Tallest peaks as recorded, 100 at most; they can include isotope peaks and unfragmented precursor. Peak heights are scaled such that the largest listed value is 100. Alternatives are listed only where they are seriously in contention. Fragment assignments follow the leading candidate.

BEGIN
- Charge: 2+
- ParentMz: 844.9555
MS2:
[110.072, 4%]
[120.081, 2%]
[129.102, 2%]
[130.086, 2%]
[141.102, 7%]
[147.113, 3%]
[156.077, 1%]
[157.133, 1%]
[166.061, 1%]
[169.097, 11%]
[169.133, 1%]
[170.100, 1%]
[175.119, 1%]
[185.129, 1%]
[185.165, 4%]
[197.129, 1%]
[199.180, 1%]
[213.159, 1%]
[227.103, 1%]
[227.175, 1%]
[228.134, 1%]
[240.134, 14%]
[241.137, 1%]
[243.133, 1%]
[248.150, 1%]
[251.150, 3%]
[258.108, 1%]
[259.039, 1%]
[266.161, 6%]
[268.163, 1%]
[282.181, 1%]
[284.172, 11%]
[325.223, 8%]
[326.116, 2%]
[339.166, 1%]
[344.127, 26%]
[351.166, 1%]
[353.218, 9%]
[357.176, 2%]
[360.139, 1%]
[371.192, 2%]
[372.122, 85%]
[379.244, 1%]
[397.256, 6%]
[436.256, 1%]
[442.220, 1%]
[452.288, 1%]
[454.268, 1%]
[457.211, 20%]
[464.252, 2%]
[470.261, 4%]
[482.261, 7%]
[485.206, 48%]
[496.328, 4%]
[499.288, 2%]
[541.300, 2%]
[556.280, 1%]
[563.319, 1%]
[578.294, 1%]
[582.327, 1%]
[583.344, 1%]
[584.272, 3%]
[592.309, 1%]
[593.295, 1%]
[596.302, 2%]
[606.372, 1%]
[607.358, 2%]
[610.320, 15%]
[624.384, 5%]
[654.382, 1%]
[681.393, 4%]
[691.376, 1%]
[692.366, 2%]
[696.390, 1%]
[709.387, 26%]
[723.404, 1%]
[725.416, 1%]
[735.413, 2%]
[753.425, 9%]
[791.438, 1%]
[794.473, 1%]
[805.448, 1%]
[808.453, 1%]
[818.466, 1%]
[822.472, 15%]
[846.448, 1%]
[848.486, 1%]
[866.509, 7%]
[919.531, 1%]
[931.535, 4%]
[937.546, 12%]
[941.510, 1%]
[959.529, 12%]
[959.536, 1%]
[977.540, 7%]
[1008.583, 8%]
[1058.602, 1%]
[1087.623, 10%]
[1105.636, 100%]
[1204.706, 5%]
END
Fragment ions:
147.113	y1 +K
284.172	y2 +H
397.256	y3 +I
496.328	y4 +V
624.384	y5 +Q
753.425	y6 +E
866.509	y7 +I
937.546	y8 +A
1008.583	y9 +A
1105.636	y10 +P
1204.706	y11 +V
259.039	b2 +C(pyrocam)D
372.122	b3 +I
485.206	b4 +L
584.272	b5 +V
129.102	y1-H2O
130.086	y1-NH3
266.161	y2-H2O
379.244	y3-H2O
607.358	y5-NH3
735.413	y6-H2O
919.531	y8-H2O
1087.623	y10-H2O
344.127	a3
457.211	a4
556.280	a5
141.102	PA-CO internal
157.133	AI-CO internal
169.097	PA internal
169.133	VP-CO internal
185.129	AI internal
185.165	LV-CO internal
197.129	VP internal
199.180	IL-CO internal
213.159	LV internal
227.175	IL internal
228.134	QV internal
240.134	PAA internal
243.133	IE internal
251.150	IH internal
258.108	EQ internal
268.163	VPA internal
339.166	EQV-H2O internal
353.218	PAAI internal
357.176	EQV internal
371.192	IEQ internal
470.261	IEQV internal
482.261	PAAIE internal
610.320	PAAIEQ internal
110.072	H immonium
170.100	PA internal isotope
241.137	PAA internal isotope
Sequences that fit:
* C(pyrocam)DILVPAAIEQVIHK - 70%
Observed mass: 1687.896 Da

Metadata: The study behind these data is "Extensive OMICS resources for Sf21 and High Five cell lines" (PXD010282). Organisms in this study: Spodoptera frugiperda and Trichoplusia ni. The sample: strain: Sf21; material: cells; extract: tryptic peptides, high pH reversed-phase prefractionated; method: MaxQuant Andromeda peak list, HCD FTMS. The peptides result from digestion with trypsin. Fragment m/z values are singly charged equivalents where a charge could be assigned, and as recorded otherwise.